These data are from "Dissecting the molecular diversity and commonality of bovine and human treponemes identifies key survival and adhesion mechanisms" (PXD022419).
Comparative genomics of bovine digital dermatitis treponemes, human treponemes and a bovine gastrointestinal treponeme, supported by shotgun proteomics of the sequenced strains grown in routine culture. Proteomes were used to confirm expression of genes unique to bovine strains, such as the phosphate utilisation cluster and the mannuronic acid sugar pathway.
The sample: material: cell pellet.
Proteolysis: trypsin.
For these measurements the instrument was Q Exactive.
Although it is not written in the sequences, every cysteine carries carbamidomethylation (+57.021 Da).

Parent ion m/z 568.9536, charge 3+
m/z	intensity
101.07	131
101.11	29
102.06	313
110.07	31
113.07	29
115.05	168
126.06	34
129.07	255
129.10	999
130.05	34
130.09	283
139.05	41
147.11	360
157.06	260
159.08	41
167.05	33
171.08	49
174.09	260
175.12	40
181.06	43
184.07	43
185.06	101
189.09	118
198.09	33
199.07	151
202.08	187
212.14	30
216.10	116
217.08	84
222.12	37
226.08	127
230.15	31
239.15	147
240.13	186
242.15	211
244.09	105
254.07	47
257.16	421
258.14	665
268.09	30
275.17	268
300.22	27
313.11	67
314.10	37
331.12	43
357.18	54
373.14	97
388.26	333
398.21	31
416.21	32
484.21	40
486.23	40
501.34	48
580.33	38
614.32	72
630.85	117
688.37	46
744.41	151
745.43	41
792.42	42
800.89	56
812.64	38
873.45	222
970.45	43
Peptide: NSENTGTKENEIIQK
How sure: near certain, 99%
Modified residues: none
Chemical formula: C69H117N21O29
Mass error: +3.7 ppm
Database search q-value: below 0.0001
Protein match: Tetratricopeptide repeat protein (FUT82_07230, A0A0B7GUI4)
Protein positions: 71-85
Observed mass: 1703.839 Da
Identified fragments: 101.07 = imm(Q), 101.11 = imm(K), 102.06 = imm(E), 129.10 = y1-H2O, 130.09 = y1-NH3, 147.11 = y1, 174.09 = a2, 184.07 = b2-H2O, 185.06 = b2-NH3, 202.08 = b2, 257.16 = y2-H2O, 258.14 = y2-NH3, 275.17 = y2, 313.11 = b3-H2O, 314.10 = b3-NH3, 331.12 = b3, 357.18 = int NEI, 373.14 = int ENE, 388.26 = y3, 416.21 = int GTKE, 501.34 = y4, 580.33 = y10(2+), 630.85 = y11(2+)